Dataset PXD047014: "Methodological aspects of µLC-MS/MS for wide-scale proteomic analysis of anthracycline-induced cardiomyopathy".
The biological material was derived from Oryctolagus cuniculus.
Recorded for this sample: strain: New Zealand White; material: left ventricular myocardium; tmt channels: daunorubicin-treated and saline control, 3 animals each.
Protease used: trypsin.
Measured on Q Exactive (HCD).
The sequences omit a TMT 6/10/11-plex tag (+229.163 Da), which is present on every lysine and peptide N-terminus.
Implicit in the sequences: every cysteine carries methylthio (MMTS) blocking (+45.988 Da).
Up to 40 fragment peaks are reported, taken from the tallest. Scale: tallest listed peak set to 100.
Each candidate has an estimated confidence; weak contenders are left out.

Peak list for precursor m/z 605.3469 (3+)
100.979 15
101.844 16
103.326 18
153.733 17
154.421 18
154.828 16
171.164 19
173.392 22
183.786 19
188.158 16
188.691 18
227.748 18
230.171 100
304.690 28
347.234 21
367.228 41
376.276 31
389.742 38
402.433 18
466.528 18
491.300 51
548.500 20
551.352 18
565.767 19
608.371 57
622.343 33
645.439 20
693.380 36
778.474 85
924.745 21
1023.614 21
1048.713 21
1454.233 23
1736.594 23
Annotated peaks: 376.276 -> y1 +K | 491.300 -> y2 +D | 622.343 -> y3 +M | 693.380 -> y4 +A | 367.228 -> b1 +H | 551.352 -> b3 +LA | 608.371 -> b4 +G | 304.690 -> b4 2+ | 778.474 -> b6 +LG | 389.742 -> b6 2+ | 230.171 -> tag ion
Peptide call: HLAGLGLTEAMDK
Estimated confidence: firm, 99%
Molecular formula: C74[13C]8H138N18[15N]2O23S | Calculated mass: 1813.0173 Da | Mass error: +0.8 ppm | Explained intensity: 54% | Protein match: Serpin H1 (SERPINH1, G1TV79) | Residues: 103-115